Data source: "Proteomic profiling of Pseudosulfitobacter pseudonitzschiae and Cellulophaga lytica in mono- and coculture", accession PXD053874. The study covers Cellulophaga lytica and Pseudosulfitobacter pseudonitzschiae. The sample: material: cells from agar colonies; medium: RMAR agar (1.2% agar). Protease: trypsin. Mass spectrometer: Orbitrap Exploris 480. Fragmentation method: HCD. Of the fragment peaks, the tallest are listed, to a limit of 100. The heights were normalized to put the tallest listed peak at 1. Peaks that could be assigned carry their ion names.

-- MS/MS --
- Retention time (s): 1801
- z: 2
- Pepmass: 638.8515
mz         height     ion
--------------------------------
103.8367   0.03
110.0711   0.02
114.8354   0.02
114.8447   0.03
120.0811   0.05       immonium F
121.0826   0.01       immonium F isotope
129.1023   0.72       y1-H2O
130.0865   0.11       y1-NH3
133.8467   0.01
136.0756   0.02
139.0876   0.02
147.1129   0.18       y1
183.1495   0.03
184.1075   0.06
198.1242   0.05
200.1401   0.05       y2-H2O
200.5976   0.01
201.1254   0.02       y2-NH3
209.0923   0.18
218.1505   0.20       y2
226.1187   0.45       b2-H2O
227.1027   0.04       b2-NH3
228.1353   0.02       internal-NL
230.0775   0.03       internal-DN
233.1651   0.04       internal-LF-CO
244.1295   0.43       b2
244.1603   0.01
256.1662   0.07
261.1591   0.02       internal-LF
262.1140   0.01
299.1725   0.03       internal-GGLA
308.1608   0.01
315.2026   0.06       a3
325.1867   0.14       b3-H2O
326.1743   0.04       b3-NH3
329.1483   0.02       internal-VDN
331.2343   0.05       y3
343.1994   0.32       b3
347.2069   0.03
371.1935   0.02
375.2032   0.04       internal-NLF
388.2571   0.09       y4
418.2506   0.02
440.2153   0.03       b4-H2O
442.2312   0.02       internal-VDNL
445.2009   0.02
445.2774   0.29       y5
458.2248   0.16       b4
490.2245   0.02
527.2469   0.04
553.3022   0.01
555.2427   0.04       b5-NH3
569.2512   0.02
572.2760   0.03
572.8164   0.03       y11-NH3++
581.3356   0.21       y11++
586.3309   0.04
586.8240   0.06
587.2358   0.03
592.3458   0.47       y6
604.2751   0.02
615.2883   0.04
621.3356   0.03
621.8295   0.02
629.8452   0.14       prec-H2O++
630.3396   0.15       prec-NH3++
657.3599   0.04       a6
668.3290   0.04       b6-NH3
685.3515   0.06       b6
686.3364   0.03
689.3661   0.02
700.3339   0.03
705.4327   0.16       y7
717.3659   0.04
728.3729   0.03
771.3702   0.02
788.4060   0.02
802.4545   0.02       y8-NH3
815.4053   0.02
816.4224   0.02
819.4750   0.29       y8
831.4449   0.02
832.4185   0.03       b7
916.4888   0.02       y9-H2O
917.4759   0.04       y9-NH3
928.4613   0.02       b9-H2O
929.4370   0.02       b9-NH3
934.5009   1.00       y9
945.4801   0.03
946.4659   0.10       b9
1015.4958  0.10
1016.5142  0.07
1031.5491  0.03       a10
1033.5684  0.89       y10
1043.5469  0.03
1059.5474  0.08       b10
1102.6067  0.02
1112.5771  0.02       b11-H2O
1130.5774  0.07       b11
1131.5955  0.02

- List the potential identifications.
  DKVDNLFGGLAK (confidence 99%)

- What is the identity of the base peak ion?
  At m/z 934.5009 the ion is y9, which denotes the last 9 residues (DNLFGGLAK), charge 1+.

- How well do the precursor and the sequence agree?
  Theoretical m/z = 638.8484, thus error = +4.8 ppm.